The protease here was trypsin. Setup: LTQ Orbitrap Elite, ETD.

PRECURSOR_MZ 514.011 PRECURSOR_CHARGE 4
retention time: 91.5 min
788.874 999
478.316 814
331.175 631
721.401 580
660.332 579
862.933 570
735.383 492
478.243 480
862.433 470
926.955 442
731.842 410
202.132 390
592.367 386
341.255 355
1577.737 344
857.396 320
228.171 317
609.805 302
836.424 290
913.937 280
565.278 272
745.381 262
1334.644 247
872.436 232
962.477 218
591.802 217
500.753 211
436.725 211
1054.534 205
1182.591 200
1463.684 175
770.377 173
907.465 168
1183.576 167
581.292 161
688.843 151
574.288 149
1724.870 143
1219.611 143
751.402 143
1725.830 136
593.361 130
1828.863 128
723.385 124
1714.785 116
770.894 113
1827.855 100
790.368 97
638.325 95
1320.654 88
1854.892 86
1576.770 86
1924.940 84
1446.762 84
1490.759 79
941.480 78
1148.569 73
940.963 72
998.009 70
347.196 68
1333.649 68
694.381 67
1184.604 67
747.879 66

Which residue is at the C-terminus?
Lysine, symbol K.

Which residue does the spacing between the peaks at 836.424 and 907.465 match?
Difference 71.041, in line with alanine (A) (residue mass 71.037).

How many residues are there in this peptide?
Residue count: 18.

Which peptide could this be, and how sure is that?
IPLHNEDAFQHGISFEAK, near certain

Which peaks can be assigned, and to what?
788.874 z14²⁺
478.316 c4
331.175 z3
721.401 c6
660.332 c11²⁺
862.933 c15²⁺ isotope
735.383 z7
478.243 z4
862.433 c15²⁺
926.955 c16²⁺
731.842 z13²⁺
202.132 z2
592.367 c5
341.255 c3
1577.737 z14+H
857.396 z15²⁺
228.171 c2
609.805 z11²⁺
836.424 c7
913.937 z16²⁺
565.278 z5
745.381 c13²⁺
1334.644 z12+H
872.436 z8
962.477 c17²⁺
591.802 c10²⁺
500.753 z9²⁺
436.725 z8²⁺
1054.534 c9
1182.591 c10
1463.684 z13+H
907.465 c8
581.292 y5
688.843 c12²⁺
574.288 z10²⁺
1219.611 z11+H
751.402 y7
1714.785 z15+H
1576.770 c14
1148.569 z10+H
347.196 y3
1333.649 z12
694.381 y6

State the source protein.
Carboxyl-terminal PDZ ligand of neuronal nitric oxide synthase protein (Nos1ap, Q9D3A8), residues 18 to 35.

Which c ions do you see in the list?
c2, c3, c4, c5, c6, c7, c8, c9, c10, c11, c12, c13, c14, c15, c16 and c17.